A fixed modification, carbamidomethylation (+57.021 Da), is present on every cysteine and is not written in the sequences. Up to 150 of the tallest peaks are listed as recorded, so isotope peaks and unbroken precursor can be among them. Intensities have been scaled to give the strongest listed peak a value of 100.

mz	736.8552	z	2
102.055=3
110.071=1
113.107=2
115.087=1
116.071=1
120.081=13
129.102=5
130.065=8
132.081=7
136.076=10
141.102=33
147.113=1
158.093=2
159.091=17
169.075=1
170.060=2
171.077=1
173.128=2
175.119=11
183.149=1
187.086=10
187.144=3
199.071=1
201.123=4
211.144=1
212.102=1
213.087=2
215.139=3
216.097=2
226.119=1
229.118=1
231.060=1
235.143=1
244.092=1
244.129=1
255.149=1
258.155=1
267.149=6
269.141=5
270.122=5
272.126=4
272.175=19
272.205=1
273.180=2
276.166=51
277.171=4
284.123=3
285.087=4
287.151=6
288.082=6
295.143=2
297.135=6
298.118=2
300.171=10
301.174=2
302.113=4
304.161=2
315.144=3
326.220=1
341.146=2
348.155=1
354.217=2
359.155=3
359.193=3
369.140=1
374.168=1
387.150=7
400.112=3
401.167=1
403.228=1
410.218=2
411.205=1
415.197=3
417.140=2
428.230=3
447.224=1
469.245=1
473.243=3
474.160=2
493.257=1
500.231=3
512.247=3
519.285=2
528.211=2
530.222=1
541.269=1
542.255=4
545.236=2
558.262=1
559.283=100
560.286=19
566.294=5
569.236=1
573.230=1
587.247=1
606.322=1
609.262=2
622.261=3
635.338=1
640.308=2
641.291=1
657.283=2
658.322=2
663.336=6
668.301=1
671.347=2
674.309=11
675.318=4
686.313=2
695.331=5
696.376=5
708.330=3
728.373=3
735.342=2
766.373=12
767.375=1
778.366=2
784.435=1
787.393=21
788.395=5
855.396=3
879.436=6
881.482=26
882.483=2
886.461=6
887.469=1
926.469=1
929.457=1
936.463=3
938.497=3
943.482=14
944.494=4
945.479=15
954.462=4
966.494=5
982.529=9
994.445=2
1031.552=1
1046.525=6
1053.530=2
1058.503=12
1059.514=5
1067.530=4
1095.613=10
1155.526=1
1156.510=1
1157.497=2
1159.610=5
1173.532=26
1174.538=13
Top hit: LWDDGVIDPADTR
How sure: 99%
Elemental formula: C64H97N17O23
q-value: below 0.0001
Stretches of unproven order: L1-W2, P9-D11
Assignments: [(559.28, "y5"), (276.17, "y2"), (1173.53, "y11"), (787.39, "y7"), (560.29, "y5+i"), (272.18, "a2"), (159.09, "immonium W"), (943.48, "y9"), (1174.54, "y11+i"), (1058.50, "y10"), (674.31, "y6"), (175.12, "y1"), (300.17, "b2"), (387.15, "internal DDGV"), (886.46, "y8"), (288.08, "internal DDG"), (788.40, "y7+i"), (1059.51, "y10+i"), (277.17, "y2+i"), (302.11, "internal WD"), (542.26, "y5-NH3"), (201.12, "internal ID-CO"), (675.32, "y6+i"), (415.20, "b3"), (284.12, "internal DPA"), (213.09, "internal DP"), (686.31, "b6"), (657.28, "y6-NH3"), (658.32, "a6"), (474.16, "internal WDDG"), (158.09, "y1-NH3"), (417.14, "internal WDD"), (301.17, "b2+i"), (273.18, "a2+i"), (1155.53, "y11-H2O"), (887.47, "y8+i"), (668.30, "b6-H2O"), (374.17, "y3-NH3"), (569.24, "b5-H2O"), (229.12, "internal ID"), (231.06, "internal DD"), (587.25, "b5"), (541.27, "y5-H2O"), (1156.51, "y11-NH3"), (258.16, "y2-H2O"), (530.22, "b4")]
Another precursor seems to contribute: QWLTPLLNGEM(+15.99)R, 2+, precursor 737.38. Ions: b2 315.14, b3 428.23, y5 622.26, y6 735.34, y8 945.48, y9 1046.53, y10 1159.61

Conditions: Source species: Mytilus edulis. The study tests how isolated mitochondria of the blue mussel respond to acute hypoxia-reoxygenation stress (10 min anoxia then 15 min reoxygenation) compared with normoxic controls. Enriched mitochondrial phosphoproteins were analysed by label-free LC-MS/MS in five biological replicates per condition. Conditions of this sample: material: digestive gland mitochondria; extract: phosphoprotein enrichment; treatment: normoxic control. Protease for the digest: trypsin. Instrument of acquisition: Q Exactive.